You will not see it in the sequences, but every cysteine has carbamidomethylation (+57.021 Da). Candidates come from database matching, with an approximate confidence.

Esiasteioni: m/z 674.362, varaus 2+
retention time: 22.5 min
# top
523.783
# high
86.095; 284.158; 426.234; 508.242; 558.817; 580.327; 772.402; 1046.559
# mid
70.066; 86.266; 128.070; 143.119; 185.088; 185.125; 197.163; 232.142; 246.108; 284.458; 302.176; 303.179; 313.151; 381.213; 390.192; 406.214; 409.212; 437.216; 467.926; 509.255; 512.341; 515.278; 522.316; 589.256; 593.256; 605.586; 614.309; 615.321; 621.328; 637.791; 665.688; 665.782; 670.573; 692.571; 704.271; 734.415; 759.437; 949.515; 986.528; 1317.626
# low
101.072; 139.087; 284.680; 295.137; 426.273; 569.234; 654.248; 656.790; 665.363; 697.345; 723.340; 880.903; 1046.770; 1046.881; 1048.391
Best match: STLPSQLIFEGR (99%)
Monoisotopic mass: 1346.7194 Da | Bond coverage: 7 of 11 | Organism: Equus caballus | Observed mass: 1346.709 Da
Explained peaks: 70.066 (Imm-P), 86.095 (Imm-L/I), 232.142 (y2), 284.158 (b3-18), 295.137 (int. PSQ-18), 302.176 (b3), 313.151 (int. PSQ), 381.213 (b4-18), 426.234 (int. LPSQ), 508.242 (y4), 515.278 (y9-17^2+), 523.783 (y9^2+), 580.327 (y10^2+), 614.309 (b6), 621.328 (y5), 665.363 (precursor-18^2+), 734.415 (y6), 949.515 (y8), 1046.559 (y9)

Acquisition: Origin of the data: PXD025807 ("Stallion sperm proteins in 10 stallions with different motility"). organism=Equus caballus. Experimental condition: material: spermatozoa; method: reversed-phase UHPLC, positive ESI, Q-TOF, auto MS/MS, label-free. Enzyme: trypsin. Precursors were fragmented using CID.